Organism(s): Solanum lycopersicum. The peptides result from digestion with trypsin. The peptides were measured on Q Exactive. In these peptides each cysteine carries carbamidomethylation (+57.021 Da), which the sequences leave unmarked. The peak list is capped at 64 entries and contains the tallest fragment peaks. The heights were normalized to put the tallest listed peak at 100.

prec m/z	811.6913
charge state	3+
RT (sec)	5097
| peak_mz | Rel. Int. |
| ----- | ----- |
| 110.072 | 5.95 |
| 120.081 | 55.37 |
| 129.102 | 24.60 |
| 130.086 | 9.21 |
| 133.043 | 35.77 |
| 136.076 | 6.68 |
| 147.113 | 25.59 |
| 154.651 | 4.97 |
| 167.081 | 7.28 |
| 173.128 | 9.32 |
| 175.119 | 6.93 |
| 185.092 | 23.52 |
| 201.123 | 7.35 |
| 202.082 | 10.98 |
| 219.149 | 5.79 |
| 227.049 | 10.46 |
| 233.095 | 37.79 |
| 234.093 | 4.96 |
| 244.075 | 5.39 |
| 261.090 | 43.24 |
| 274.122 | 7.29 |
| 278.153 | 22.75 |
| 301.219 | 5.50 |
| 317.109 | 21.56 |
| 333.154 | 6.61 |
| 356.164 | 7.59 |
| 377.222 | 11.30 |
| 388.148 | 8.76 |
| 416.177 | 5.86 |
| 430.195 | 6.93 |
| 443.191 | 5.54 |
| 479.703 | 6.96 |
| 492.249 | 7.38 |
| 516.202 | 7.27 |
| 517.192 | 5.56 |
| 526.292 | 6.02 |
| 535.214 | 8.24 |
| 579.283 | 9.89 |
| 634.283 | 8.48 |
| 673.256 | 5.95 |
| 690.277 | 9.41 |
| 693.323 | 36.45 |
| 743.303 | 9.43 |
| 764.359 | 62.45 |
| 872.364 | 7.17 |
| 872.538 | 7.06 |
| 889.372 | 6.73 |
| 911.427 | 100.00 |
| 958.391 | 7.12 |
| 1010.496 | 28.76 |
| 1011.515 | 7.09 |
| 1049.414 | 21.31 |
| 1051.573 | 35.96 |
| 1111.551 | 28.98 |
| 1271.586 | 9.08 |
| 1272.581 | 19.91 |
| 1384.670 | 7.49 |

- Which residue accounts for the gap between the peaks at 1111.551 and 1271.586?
  That is a gap of 160.035, so it matches cysteine (C) with carbamidomethylation (residue mass 160.031).

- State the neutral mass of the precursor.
  Taking the proton mass 1.00728 off the m/z and then multiplying by 3 gives 2432.052 Da.

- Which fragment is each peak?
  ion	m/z
y(1) +K	147.11
y(2) +M	278.15
y(3) +V	377.22
y(4) +D	492.25
y(5) +S	579.28
y(6) +N	693.32
y(7) +A	764.36
y(8) +F	911.43
y(9) +V	1010.50
y(10) +T	1111.55
y(11) +C	1271.59
y(12) +L	1384.67
b(2) +EM	261.09
b(6)	690.28
b(8) +AQ	889.37
b(9) +C	1049.41
y(1)-H2O	129.10
y(1)-NH3	130.09
b(3)-H2O	356.16
b(4)-H2O	443.19
b(6)-NH3	673.26
b(7)-H2O	743.30
a(2)	233.10
int. IS-CO	173.13
int. IS	201.12
int. SN	202.08
int. CL	274.12
int. SND	317.11
int. FAN	333.15
int. SNDA	388.15
int. NSDV	416.18
int. ISND	430.20
immonium F	120.08
immonium C(cam)	133.04

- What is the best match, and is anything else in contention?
  * EMISNDAQCLCTVFANSDVMK - firm, 99%

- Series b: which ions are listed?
  b2, b6, b8 and b9.